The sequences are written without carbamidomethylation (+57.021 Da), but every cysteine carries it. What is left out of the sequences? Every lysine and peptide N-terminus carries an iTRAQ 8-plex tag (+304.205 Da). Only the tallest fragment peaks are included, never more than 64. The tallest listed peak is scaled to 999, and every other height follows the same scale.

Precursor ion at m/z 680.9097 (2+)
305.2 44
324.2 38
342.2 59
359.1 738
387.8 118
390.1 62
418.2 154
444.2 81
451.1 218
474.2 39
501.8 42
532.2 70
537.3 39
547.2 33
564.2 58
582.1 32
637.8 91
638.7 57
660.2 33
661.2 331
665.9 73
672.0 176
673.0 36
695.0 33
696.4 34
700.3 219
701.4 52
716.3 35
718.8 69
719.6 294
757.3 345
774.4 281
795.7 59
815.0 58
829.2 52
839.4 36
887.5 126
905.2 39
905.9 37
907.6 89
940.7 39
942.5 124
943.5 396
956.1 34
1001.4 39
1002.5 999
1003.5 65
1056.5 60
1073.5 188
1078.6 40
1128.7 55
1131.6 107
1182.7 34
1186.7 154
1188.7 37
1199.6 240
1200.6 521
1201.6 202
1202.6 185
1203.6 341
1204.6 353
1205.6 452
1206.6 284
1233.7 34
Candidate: LNELLDAIR [almost certain]
PTMs: only the fixed ones; Molecular formula: C53[13C]7H105N16[15N]O18; Precursor error: +1.5 ppm; Intensity explained: 47%; Bonds covered: 8 of 8; Source protein: General transcriptional corepressor TUP1 (TUP1, P16649); Position in protein: 12-20
Interpreted peaks:
305.2 44 unknown
324.2 38 unknown
342.2 59 y3-NH3
359.1 738 y3
387.8 118 unknown
390.1 62 unknown
418.2 154 b1
444.2 81 unknown
451.1 218 unknown
474.2 39 y4
501.8 42 unknown
532.2 70 b2
537.3 39 unknown
547.2 33 unknown
564.2 58 unknown
582.1 32 unknown
637.8 91 unknown
638.7 57 unknown
660.2 33 unknown
661.2 331 b3
665.9 73 unknown
672.0 176 p-H2O++
673.0 36 unknown
695.0 33 unknown
696.4 34 unknown
700.3 219 y6
701.4 52 y6 13C
716.3 35 unknown
718.8 69 unknown
719.6 294 unknown
757.3 345 b4-NH3
774.4 281 b4
795.7 59 unknown
815.0 58 unknown
829.2 52 unknown
839.4 36 unknown
887.5 126 b5
905.2 39 unknown
905.9 37 unknown
907.6 89 unknown
940.7 39 unknown
942.5 124 unknown
943.5 396 y8
956.1 34 unknown
1001.4 39 unknown
1002.5 999 b6
1003.5 65 b6 13C
1056.5 60 b7-NH3
1073.5 188 b7
1078.6 40 unknown
1128.7 55 unknown
1131.6 107 unknown
1182.7 34 unknown
1186.7 154 b8
1188.7 37 unknown
1199.6 240 unknown
1200.6 521 unknown
1201.6 202 unknown
1202.6 185 unknown
1203.6 341 unknown
1204.6 353 unknown
1205.6 452 unknown
1206.6 284 unknown
1233.7 34 unknown

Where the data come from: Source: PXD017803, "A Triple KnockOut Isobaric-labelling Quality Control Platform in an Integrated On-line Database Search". The sample comes from Saccharomyces cerevisiae. The digesting enzyme was trypsin. Fragmentation type: CID. Fragment m/z values are accurate only to about 0.5.